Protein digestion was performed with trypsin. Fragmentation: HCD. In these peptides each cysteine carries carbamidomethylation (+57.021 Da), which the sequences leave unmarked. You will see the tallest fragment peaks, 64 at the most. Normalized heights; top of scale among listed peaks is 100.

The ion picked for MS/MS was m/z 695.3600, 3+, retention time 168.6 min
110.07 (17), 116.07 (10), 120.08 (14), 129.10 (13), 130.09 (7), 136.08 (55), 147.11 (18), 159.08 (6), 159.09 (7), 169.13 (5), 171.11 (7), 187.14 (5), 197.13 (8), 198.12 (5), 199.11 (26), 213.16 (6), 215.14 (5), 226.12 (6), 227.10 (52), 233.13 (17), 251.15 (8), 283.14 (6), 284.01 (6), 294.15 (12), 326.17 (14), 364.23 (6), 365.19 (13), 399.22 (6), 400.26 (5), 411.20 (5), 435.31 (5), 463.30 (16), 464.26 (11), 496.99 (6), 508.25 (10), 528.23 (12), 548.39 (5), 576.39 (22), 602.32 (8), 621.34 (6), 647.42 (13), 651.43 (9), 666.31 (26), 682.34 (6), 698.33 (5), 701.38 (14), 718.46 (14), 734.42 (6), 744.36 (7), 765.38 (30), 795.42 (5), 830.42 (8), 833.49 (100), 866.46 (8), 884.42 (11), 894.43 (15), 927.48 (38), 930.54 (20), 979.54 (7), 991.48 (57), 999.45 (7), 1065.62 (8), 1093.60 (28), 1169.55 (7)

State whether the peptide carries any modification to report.
Yes. Modification(s): oxidation on M18.

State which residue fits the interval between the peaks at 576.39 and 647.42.
Subtraction gives 71.03, which matches the residue mass of alanine (A) (71.04).

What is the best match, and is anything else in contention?
VLLHLAADPYPEVSDVAM[Oxidation]K, probability 90%

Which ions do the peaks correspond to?
110.07 imm. H | 129.10 y1-H2O | 130.09 y1-NH3 | 136.08 imm. Y | 147.11 y1 | 171.11 internal VA | 199.11 internal PE-CO | 213.16 b2 | 227.10 internal PE | 251.15 internal LH | 294.15 y2 | 326.17 internal PEV | 364.23 internal LLH | 365.19 y3 | 400.26 y4-CH4SO | 435.31 a4 | 463.30 b4 | 464.26 y4 | 528.23 internal PEVSD | 576.39 b5 | 602.32 y6-CH4SO | 647.42 b6 | 666.31 y6 | 701.38 y7-CH4SO | 718.46 b7 | 765.38 y7 | 833.49 b8 | 894.43 y8 | 927.48 y9-CH4SO | 930.54 b9 | 991.48 y9 | 1065.62 a10 | 1093.60 b10

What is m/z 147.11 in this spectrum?
m/z 147.11 is identified as y1, representing the last residue (K), charge 1+.

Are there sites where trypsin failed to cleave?
None.